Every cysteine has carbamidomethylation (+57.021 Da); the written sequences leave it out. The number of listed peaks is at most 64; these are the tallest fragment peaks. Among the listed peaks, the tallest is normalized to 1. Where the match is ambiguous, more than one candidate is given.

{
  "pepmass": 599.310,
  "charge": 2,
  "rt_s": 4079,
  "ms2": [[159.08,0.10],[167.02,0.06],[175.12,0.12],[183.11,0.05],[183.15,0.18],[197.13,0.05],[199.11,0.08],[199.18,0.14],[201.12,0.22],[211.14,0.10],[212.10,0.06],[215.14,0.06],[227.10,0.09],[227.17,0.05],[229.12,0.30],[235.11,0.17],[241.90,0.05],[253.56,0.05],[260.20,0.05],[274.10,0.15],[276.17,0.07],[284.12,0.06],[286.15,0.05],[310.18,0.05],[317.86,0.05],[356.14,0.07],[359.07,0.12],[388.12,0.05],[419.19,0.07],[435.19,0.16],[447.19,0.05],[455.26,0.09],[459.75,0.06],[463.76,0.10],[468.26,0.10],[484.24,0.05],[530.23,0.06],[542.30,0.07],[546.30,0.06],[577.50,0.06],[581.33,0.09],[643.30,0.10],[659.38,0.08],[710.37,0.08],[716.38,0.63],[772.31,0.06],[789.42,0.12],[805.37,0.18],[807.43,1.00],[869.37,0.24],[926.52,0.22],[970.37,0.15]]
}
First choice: DFKPEGYTLK
P(correct): 99%
Calculated monoisotopic mass: 1196.6077 Da | Backbone bonds with an ion: 6 of 9 | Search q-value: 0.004 | Taxon: Aquifex aeolicus | Observed mass: 1196.605 Da
Assigned peaks: y(7) = 807.43, a(2) = 235.11, y(7)-18 = 789.42, y(8)^2 = 468.26, y(5) = 581.33, y(6) = 710.37, b(7)^2 = 419.19, y(8)-17^2 = 459.75, y(2) = 260.20, int. PEGY = 447.19

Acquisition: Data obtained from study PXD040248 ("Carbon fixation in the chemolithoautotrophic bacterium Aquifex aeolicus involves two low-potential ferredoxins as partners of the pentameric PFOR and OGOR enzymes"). The biological source of the sample is Aquifex aeolicus. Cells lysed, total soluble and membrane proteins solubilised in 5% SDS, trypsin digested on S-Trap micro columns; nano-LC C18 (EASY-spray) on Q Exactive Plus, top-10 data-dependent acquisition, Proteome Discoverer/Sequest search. Proteins were digested with trypsin. Fragmentation | HCD.